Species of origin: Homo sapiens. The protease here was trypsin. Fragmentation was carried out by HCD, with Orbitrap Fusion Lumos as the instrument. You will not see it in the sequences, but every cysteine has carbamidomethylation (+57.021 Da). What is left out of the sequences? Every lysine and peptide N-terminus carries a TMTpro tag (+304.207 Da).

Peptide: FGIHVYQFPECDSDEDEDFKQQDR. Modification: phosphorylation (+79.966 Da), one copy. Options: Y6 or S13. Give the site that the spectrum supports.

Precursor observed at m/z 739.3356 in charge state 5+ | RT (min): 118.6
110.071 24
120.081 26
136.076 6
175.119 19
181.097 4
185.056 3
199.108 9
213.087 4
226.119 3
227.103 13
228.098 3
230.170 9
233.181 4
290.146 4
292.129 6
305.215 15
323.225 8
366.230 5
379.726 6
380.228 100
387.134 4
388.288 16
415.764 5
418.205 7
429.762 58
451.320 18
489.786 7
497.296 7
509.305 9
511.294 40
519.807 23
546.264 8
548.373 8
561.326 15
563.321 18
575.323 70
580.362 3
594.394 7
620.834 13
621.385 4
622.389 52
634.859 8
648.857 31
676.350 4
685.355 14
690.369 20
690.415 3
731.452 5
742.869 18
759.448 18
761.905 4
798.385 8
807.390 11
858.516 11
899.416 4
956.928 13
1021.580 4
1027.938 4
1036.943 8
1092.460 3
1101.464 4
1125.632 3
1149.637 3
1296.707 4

Looking at b(6)^2 at 511.294, b(7)^2 at 575.323 and b(8)^2 at 648.857, the match is with S13, not with Y6. FGIHVYQFPECDS[+79.9663]DEDEDFKQQDR, with S13 as the site.

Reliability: 99%
Ions assigned: 175.119 y(1) | 290.146 y(2) | 418.205 y(3) | 546.264 y(4) | 489.786 y(5)^2 | 1125.632 y(6) | 563.321 y(6)^2 | 620.834 y(7)^2 | 685.355 y(8)^2 | 742.869 y(9)^2 | 807.390 y(10)^2 | 509.305 b(2) | 622.389 b(3) | 759.448 b(4) | 380.228 b(4)^2 | 858.516 b(5) | 429.762 b(5)^2 | 1021.580 b(6) | 511.294 b(6)^2 | 1149.637 b(7) | 575.323 b(7)^2 | 1296.707 b(8) | 648.857 b(8)^2 | 761.905 b(10)^2 | 676.350 y(8)-H2O^2 | 798.385 y(10)-H2O^2 | 956.928 y(13)-H3PO4^2 | 1036.943 y(14)-H3PO4^2 | 1101.464 y(15)-H3PO4^2 | 594.394 a(3) | 731.452 a(4) | 199.108 internal PE-CO | 227.103 internal PE | 292.129 internal YQ | 387.134 internal PEC | 110.071 immonium H | 120.081 immonium F | 136.076 immonium Y | 305.215 whole tag